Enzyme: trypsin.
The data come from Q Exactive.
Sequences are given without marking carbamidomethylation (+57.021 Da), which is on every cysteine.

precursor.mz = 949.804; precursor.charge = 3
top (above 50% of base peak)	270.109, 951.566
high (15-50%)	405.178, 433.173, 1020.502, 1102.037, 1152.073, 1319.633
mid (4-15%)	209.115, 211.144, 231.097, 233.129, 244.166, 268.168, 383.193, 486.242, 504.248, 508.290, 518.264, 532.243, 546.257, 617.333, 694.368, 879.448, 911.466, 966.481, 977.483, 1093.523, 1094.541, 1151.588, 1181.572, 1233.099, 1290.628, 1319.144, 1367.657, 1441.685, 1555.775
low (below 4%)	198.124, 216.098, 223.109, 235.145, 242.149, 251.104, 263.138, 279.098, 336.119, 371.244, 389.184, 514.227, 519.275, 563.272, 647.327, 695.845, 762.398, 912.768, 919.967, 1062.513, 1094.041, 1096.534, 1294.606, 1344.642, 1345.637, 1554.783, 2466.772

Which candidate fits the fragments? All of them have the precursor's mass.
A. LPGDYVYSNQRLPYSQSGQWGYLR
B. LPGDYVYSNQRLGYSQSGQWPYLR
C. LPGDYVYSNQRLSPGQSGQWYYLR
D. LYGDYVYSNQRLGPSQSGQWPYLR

A fits best.

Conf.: almost certain
Peak assignments:
270.11	PGD internal
1102.04	y18++
433.17	PGDY internal
1020.50	y17++
1441.69	y12
1319.14	y22++
1151.59	y19++
1233.10	y20++
383.19	b4
532.24	PGDYV internal
1181.57	y10
518.26	a5
211.14	b2
1290.63	y21++
1094.54	y9
966.48	y8
508.29	y4
1555.78	y13 13C
694.37	y5
879.45	y7
1367.66	y23++
911.47	y15-NH3++
486.24	SNQR internal
546.26	b5
268.17	b3
1093.52	y18-NH3++
1345.64	y11 13C
1344.64	y11
336.12	GDY internal
1554.78	y13
647.33	b11++
919.97	y15++